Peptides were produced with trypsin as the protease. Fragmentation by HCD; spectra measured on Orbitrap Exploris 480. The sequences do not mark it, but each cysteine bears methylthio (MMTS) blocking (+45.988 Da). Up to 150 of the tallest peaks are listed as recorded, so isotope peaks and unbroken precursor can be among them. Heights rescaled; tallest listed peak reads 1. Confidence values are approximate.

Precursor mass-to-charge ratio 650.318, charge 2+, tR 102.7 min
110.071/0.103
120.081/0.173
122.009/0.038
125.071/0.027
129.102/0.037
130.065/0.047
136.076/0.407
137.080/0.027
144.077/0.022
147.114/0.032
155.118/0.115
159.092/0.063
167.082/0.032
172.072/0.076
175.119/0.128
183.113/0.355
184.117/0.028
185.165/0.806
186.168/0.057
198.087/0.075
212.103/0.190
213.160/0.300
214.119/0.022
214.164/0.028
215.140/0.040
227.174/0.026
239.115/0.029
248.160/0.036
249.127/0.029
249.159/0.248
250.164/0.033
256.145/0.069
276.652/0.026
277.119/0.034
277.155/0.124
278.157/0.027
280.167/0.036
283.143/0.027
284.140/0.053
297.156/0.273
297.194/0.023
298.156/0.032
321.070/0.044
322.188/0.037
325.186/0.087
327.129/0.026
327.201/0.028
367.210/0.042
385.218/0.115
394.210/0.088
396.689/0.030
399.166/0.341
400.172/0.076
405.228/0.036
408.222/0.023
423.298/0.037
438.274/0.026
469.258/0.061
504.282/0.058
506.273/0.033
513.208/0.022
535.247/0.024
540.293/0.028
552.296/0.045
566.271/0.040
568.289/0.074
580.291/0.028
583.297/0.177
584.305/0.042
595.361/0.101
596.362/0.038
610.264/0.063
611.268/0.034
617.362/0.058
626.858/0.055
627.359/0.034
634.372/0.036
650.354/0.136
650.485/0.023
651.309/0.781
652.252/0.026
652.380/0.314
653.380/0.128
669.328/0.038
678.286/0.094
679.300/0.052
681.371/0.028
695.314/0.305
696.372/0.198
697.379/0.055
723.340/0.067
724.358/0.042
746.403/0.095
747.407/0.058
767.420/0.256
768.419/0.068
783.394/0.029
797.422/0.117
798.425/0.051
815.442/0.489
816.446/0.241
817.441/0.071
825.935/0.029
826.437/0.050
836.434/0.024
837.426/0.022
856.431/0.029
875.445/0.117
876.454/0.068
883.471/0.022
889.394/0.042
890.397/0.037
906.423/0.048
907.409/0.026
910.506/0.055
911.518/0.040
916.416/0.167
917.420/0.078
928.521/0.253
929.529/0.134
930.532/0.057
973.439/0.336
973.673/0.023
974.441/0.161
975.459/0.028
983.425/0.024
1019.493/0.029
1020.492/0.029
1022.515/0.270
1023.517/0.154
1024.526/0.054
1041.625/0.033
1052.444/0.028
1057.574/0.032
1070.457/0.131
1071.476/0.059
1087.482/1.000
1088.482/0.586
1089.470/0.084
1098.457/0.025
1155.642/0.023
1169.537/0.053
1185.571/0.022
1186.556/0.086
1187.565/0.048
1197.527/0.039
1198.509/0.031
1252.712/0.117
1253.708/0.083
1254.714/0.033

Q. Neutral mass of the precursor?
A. A neutral mass of 1298.621 Da follows from (m/z − 1.00728) × 2.

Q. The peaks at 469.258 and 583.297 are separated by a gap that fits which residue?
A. Gap of 114.039 observed, consistent with residue mass 114.043 for asparagine (N).

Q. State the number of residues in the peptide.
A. The peptide has 11 residues.

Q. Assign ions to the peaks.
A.
- 175.119: y1 +R
- 322.188: y2 +F
- 469.258: y3 +F
- 583.297: y4 +N
- 767.420: y6 +AL
- 916.416: y7 +C
- 973.439: y8 +G
- 1087.482: y9 +N
- 1186.556: y10 +V
- 213.160: b2 +LV
- 327.201: b3 +N
- 566.271: y4-NH3
- 1070.457: y9-NH3
- 185.165: a2
- 321.070: internal-NGC
- 120.081: immonium F
- 186.168: a2 iso1
- 214.164: b2 iso1
- 584.305: y4 iso1
- 768.419: y6 iso1
- 917.420: y7 iso1
- 974.441: y8 iso1
- 1088.482: y9 iso1
- 1187.565: y10 iso1

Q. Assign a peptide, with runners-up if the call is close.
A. LVNGCALNFFR, 99%